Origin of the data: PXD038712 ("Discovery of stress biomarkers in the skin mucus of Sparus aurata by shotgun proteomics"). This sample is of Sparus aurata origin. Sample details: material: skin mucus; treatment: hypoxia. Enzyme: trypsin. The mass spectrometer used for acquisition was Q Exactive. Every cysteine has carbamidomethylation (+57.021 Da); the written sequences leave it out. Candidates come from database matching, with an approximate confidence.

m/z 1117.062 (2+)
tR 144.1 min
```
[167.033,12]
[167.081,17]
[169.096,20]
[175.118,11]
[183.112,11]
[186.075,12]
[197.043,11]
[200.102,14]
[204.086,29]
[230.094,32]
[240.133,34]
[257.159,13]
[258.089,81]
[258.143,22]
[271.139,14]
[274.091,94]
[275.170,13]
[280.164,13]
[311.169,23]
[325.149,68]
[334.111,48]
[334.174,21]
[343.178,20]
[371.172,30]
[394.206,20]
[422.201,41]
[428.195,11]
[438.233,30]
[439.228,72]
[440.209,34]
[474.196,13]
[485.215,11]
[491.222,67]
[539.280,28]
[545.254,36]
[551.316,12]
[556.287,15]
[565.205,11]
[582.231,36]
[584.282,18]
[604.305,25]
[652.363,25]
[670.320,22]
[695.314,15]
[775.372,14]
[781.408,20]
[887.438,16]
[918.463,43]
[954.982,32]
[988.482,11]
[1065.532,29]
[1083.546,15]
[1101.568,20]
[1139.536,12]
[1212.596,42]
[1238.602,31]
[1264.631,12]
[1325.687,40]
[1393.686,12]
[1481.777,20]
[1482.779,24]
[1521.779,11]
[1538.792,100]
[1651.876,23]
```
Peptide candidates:
- [Gln->pyro-Glu]-QVNPCIGGVIFFHETLYQK | 99%
Modifications: cyclisation to pyroglutamate on the N-terminus
Molecular formula: C104H153N25O28S
Theoretical neutral mass: 2232.1038 Da
Protein's organism: Sparus aurata
Stretches of unproven order: Q1-N3, G8-V9, Q18-K19
Interpreted peaks: 183.112 [a2]; 257.159 [y2-H2O]; 258.143 [y2-NH3]; 275.170 [y2]; 311.169 [int VNP]; 325.149 [b3]; 371.172 [int PCI]; 394.206 [a4]; 422.201 [b4]; 428.195 [int PCIG]; 438.233 [y3]; 485.215 [int NPCI]; 551.316 [y4]; 565.205 [b5-NH3]; 582.231 [b5]; 584.282 [int PCIGGV]; 652.363 [y5]; 695.314 [b6]; 781.408 [y6]; 918.463 [y7]; 954.982 [y16++]; 1065.532 [y8]; 1212.596 [y9]; 1325.687 [y10]; 1481.777 [y12]; 1482.779 [y12 isotope]; 1521.779 [y13-NH3]; 1538.792 [y13]; 1651.876 [y14]